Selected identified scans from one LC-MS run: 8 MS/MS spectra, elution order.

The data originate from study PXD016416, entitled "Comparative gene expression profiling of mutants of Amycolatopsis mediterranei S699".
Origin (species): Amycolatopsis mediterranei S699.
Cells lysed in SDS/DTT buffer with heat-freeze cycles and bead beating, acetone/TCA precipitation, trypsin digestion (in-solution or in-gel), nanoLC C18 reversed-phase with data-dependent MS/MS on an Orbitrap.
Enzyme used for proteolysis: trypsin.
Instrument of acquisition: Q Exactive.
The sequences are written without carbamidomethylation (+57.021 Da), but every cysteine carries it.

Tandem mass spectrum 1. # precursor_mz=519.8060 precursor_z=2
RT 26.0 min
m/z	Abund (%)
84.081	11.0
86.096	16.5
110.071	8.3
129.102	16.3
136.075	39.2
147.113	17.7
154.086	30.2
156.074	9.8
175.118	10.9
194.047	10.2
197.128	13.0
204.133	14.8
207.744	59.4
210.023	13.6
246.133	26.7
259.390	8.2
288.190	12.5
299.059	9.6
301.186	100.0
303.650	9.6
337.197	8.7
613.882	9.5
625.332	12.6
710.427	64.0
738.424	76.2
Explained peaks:
301.19 y3
738.42 b8
710.43 a8
147.11 y1
86.10 imm(L/I)
129.10 y1-H2O
204.13 y2
625.33 b7
84.08 imm(K-NH3)
Assignment: GRVPASGLPGK
Reliability: 0.90
Precursor mass error: -0.7 ppm
Matched intensity: 54%
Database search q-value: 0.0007
From protein: 6-deoxyerythronolide-B synthase (RAM_03175, A0A9R0NRA2)
Precursor neutral mass: 1037.597 Da

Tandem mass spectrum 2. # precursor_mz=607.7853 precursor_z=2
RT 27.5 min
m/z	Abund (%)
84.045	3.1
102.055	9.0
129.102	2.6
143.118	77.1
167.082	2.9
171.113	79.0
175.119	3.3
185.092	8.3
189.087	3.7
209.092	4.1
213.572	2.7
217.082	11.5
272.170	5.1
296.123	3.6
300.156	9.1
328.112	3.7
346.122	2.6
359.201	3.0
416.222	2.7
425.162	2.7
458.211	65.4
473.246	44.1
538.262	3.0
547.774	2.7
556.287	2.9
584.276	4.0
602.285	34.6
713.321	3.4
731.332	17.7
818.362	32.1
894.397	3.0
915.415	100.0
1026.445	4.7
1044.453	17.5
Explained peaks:
915.42 y9
171.11 b2
143.12 a2
458.21 y9(2+)
473.25 y5
602.29 y6
818.36 y8
731.33 y7
1044.45 y10
217.08 internal-SE
300.16 b3
102.06 imm(E)
185.09 internal-PS
272.17 y2
1026.45 y10-H2O
584.28 y6-H2O
189.09 internal-SE-CO
328.11 internal-SEE-H2O
713.32 y7-H2O
175.12 y1
84.05 imm(E-H2O)
359.20 y3
167.08 internal-PS-H2O
416.22 y4
346.12 internal-SEE
Assignment: AVEPSEEGGSPR
Reliability: 0.99
Precursor mass error: -1.2 ppm
Matched intensity: 95%
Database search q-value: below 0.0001
From protein: Transmembrane cation transporter (RAM_05770, A0A9R0NS97)
Precursor neutral mass: 1213.556 Da

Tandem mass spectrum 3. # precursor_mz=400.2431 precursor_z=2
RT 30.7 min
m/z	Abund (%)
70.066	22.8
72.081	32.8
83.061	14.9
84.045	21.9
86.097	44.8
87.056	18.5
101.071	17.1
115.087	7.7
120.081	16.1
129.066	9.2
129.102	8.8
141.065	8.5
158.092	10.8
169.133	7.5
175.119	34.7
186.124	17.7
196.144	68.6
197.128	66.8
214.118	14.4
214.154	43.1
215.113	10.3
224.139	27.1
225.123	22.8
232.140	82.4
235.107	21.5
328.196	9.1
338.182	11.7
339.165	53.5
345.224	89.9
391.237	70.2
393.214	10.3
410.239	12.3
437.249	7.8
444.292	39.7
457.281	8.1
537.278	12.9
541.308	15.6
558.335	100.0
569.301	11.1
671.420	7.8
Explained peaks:
558.34 y5
345.22 y3
232.14 y2
391.24 p-H2O(2+)
339.17 b3-NH3
86.10 imm(L/I)
214.15 a2
444.29 y4
175.12 y1
72.08 imm(V)
224.14 b2-H2O
225.12 b2-NH3
84.05 imm(Q-NH3)
87.06 imm(N)
186.12 internal-NV-CO
101.07 a1
541.31 y5-NH3
214.12 internal-NV
338.18 b3-H2O
158.09 y1-NH3
215.11 y2-NH3
328.20 a3
671.42 y6
437.25 b4-H2O
Assignment: QLNVIGR
Reliability: 0.99
Precursor mass error: +0.6 ppm
Matched intensity: 72%
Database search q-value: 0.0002
From protein: Methionine aminopeptidase (map, A0A9R0NU06)
Precursor neutral mass: 798.472 Da

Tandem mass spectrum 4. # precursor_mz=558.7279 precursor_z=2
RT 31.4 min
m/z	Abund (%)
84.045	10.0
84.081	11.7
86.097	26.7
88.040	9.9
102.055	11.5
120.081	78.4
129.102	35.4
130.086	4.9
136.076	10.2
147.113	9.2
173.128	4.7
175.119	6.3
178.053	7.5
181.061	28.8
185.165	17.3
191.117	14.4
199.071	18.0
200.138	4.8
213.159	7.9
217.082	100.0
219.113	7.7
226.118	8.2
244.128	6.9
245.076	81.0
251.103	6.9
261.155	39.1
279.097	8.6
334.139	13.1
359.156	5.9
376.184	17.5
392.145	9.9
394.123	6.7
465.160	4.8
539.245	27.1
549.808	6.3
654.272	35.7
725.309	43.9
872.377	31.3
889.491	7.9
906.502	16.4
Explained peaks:
217.08 a2
245.08 b2
120.08 imm(F)
725.31 y6
261.16 y2
654.27 y5
129.10 y1-H2O
872.38 y7
539.25 y4
376.18 y3
191.12 internal-FA-CO
334.14 internal-FAD
84.08 imm(K-NH3)
102.06 imm(E)
136.08 imm(Y)
84.05 imm(E-H2O)
88.04 a1
392.15 b3
147.11 y1
279.10 internal-DY
219.11 internal-FA
244.13 y2-NH3
251.10 internal-DY-CO
394.12 internal-DYD
359.16 y3-NH3
130.09 y1-NH3
465.16 internal-ADYD
Assignment: DEFADYDNK
Reliability: 0.99
Precursor mass error: +0.5 ppm
Matched intensity: 80%
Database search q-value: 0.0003
From protein: Alkyl hydroperoxide reductase E (RAM_10750, A0A9R0NU11)
Precursor neutral mass: 1115.441 Da

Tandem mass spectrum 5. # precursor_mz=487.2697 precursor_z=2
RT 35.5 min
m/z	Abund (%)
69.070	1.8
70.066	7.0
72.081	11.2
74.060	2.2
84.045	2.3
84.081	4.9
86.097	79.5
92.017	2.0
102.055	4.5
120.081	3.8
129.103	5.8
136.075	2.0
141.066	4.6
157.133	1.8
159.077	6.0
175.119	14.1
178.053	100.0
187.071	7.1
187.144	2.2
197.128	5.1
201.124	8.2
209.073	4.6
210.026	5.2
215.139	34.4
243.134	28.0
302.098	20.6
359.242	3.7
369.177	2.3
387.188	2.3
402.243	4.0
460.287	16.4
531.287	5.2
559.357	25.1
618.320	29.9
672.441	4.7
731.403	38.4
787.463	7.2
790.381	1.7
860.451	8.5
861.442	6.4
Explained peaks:
86.10 imm(L/I)
559.36 y5
302.10 b3
460.29 y4
175.12 y1
72.08 imm(V)
787.46 y7
187.07 b2
159.08 a2
672.44 y6
359.24 y3
74.06 imm(T)
Assignment: ADDIVTAIR
Reliability: 0.99
Precursor mass error: +0.9 ppm
Matched intensity: 38%
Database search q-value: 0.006
From protein: Metallo-dependent hydrolase (RAM_43290, A0A9R0P6J5)
Precursor neutral mass: 972.525 Da
Probable second peptide in the scan: IEISELNR (2+, m/z 487.27): b2 243.13, y3 402.24, y4 531.29, y5 618.32, y6 731.40, y7 860.45

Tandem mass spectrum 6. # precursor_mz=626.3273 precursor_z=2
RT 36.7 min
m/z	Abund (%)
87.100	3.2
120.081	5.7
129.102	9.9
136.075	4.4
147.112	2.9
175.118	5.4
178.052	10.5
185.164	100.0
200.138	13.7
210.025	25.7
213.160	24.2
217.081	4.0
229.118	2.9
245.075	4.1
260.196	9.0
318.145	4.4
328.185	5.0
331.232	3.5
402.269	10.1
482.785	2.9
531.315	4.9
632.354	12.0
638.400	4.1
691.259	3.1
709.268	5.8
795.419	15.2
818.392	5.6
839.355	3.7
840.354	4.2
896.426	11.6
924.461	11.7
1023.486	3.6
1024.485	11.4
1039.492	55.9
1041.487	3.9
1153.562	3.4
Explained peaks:
185.16 a2
1039.49 y9
213.16 b2
795.42 y7
632.35 y6
924.46 y8
402.27 y4
129.10 y1-H2O
260.20 y2
328.19 b3
531.32 y5
136.08 imm(Y)
245.08 internal-DE
217.08 internal-DE-CO
331.23 y3
147.11 y1
229.12 internal-ID
Assignment: VIDEYTEAALK
Reliability: 0.99
Precursor mass error: +0.5 ppm
Matched intensity: 68%
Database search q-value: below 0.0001
From protein: Membrane spanning protein (RAM_02195, A0A9R0NQV5)
Precursor neutral mass: 1250.640 Da

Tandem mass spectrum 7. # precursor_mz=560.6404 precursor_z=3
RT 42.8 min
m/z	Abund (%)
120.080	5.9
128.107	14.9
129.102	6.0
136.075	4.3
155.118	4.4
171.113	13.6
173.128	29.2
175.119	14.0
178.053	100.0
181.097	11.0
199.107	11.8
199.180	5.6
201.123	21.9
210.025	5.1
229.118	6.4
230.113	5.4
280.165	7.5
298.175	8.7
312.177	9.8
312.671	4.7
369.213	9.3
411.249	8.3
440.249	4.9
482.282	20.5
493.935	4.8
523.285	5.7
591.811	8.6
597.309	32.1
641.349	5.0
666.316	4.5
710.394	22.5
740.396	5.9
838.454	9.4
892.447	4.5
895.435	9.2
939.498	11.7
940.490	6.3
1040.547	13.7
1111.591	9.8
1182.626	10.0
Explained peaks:
597.31 y5
173.13 a2
710.39 y6
201.12 b2
482.28 y4
175.12 y1
1040.55 y9
171.11 internal-VA
199.11 internal-TP
939.50 y8
181.10 internal-TP-H2O
1182.63 y11
1111.59 y10
312.18 y2
838.45 y7
369.21 internal-PTVA
298.18 b3
591.81 y11(2+)
411.25 y3
280.17 b3-H2O
229.12 internal-LD
740.40 y14(2+)
230.11 internal-TQ
641.35 y12(2+)
440.25 internal-PTVAA
493.94 y14(3+)
Assignment: VTPTVAATTQLDAVHR
Reliability: 0.99
Precursor mass error: -0.5 ppm
Matched intensity: 64%
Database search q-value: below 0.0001
From protein: Integral membrane protein (RAM_06250, A0A9R0NSF2)
Precursor neutral mass: 1678.899 Da

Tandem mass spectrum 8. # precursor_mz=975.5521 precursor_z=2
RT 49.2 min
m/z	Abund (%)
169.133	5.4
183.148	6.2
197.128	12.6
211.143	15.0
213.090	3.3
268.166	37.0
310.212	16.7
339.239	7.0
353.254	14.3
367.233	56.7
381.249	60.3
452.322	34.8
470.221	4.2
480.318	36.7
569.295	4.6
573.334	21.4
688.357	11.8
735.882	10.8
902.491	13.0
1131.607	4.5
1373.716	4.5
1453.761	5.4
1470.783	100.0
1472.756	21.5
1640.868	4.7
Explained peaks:
1470.78 y14
381.25 b4
367.23 internal-PVAV
268.17 internal-PVA
480.32 b5
452.32 a5
573.33 y5
310.21 b3
211.14 b2
353.25 a4
902.49 y8
197.13 internal-PV
688.36 y6
735.88 y14(2+)
183.15 a2
1453.76 y14-NH3
169.13 internal-PV-CO
1640.87 y16
569.30 internal-PSGVEV
1373.72 y13
470.22 internal-PSGVE
Assignment: LPVAVPSGVEVTIDGQQIK
Reliability: 0.90
Precursor mass error: +3.2 ppm
Matched intensity: 93%
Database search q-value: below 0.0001
From protein: Large ribosomal subunit protein uL6 (rplF, A0A9R0NRB1)
Precursor neutral mass: 1949.090 Da